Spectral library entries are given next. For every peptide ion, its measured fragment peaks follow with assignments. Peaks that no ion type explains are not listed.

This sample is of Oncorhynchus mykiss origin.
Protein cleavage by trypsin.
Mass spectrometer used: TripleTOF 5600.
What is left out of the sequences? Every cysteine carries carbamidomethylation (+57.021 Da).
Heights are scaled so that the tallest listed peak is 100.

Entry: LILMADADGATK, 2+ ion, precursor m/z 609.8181
<pre>
227.177:22.4 "b2"
376.223:44.9 "y4"
562.286:37.8 "y6"
677.310:30.3 "y7"
748.349:78.2 "y8"
879.385:76.5 "y9"
992.476:100.0 "y10"
</pre>
Probability: 0.90

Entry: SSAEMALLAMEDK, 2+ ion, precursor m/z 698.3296
<pre>
228.099:41.8 "b3-H2O"
288.119:21.0 "internal SAE"
332.130:26.5 "internal AEM"
373.166:36.6 "y3-H2O"
522.229:57.4 "y4"
577.237:21.0 "b6"
593.259:100.0 "y5"
706.342:63.1 "y6"
819.441:57.4 "y7"
890.474:90.4 "y8"
1021.491:52.5 "y9"
1132.531:15.6 "y10-H2O"
1221.563:21.0 "y11"
</pre>
Probability: 0.99

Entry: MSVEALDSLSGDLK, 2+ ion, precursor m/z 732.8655
<pre>
219.082:27.4 "b2"
373.169:18.5 "internal LSGD"
403.179:19.8 "internal DSLS"
432.241:31.2 "y4"
519.274:94.9 "y5"
632.352:19.7 "y6"
719.391:36.8 "y7"
834.412:80.8 "y8"
947.502:100.0 "y9"
1018.539:100.0 "y10"
1147.565:75.0 "y11"
1246.658:24.0 "y12"
1333.680:27.4 "y13"
</pre>
Probability: 0.99

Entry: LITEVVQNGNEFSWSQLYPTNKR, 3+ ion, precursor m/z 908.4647
<pre>
227.175:34.7 "b2"
231.098:39.9 "internal TE"
310.208:7.9 "b3-H2O"
328.221:10.6 "b3"
330.167:37.5 "internal TEV"
443.253:10.6 "internal ITEV"
457.270:7.9 "b4"
556.335:13.2 "b5"
615.354:100.0 "y5"
778.428:39.3 "y6"
891.509:26.4 "y7"
1019.566:18.5 "y8"
1034.984:18.5 "y17^2+"
1076.000:8.2 "y18-NH3^2+"
1089.575:15.8 "y9-NH3"
1106.601:56.0 "y9"
1249.115:8.2 "y21^2+"
1292.665:45.2 "y10"
1344.675:7.9 "b12"
1379.702:21.9 "y11"
2168.050:26.7 "y18"
</pre>
Probability: 0.99

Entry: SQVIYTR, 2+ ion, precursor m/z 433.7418
<pre>
216.099:25.7 "b2"
259.141:3.6 "y2-NH3"
265.120:1.8 "internal YT"
276.165:4.6 "y2"
298.137:2.3 "b3-NH3"
315.169:6.4 "b3"
381.214:2.3 "y6-H2O^2+"
422.207:4.1 "y3-NH3"
425.230:6.0 "prec-NH3^2+"
428.250:2.7 "b4"
439.234:20.2 "y3"
535.293:1.8 "y4-NH3"
552.312:45.7 "y4"
651.376:100.0 "y5"
762.414:9.6 "y6-NH3"
</pre>
Probability: 0.98